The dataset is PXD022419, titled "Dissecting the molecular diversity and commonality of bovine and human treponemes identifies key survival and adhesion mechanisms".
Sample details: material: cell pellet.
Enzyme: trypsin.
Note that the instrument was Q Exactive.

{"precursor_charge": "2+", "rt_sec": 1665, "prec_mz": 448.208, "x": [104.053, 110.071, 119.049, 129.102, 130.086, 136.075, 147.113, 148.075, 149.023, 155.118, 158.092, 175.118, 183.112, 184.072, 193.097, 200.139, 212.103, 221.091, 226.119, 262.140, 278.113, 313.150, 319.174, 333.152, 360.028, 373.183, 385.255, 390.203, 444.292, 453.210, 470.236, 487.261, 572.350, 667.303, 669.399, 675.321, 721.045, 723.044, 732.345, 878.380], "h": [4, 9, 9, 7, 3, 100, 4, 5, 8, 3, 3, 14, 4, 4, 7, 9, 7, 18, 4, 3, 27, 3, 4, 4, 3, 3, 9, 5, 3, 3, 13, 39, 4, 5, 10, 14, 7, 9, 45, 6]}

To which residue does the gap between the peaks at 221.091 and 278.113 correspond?
Peak-to-peak difference 57.022; matches glycine (G), residue mass 57.021.

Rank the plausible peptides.
YGGMPNTR
Estimated confidence: 99%

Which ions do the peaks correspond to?
175.118: y1 +R; 487.261: y4 +PNT; 675.321: y6 +GM; 732.345: y7 +G; 221.091: b2 +YG; 278.113: b3 +G; 158.092: y1-17; 373.183: y3-17; 470.236: y4-17; 193.097: a2; 212.103: int PN; 313.150: int PNT; 104.053: Imm-M; 136.075: Imm-Y

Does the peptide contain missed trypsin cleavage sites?
No site was missed.